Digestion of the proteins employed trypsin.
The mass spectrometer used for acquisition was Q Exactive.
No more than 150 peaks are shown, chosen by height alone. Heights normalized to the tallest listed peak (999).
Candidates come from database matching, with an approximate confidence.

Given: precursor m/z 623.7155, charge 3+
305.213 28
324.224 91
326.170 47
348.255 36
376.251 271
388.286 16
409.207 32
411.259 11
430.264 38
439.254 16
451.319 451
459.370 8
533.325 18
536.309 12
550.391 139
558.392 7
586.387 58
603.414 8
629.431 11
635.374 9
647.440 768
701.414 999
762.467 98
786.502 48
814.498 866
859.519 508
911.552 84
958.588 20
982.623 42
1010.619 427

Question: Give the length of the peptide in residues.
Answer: A total of 12 residues.

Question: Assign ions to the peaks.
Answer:
tag ion: 305.213
y3++: 324.224
int. PLD: 326.170
a1+: 348.255
b1+: 376.251
int. PVPD: 409.207
y5++: 430.264
int. PLDI: 439.254
y1+: 451.319
int. PLDIP: 536.309
y2+: 550.391
a3+: 558.392
b3+: 586.387
y3-H2O+: 629.431
int. PLDIPV: 635.374
y3+: 647.440
b4+: 701.414
y4+: 762.467
a5+: 786.502
b5+: 814.498
y5+: 859.519
b6+: 911.552
y6+: 958.588
a7+: 982.623
b7+: 1010.619

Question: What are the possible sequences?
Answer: [TMTpro]-APLDIPVPDPVK[TMTpro] (prob. 99%)

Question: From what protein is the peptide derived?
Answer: Proteasome activator complex subunit 1 (PSME1, Q06323), residues 59 to 70.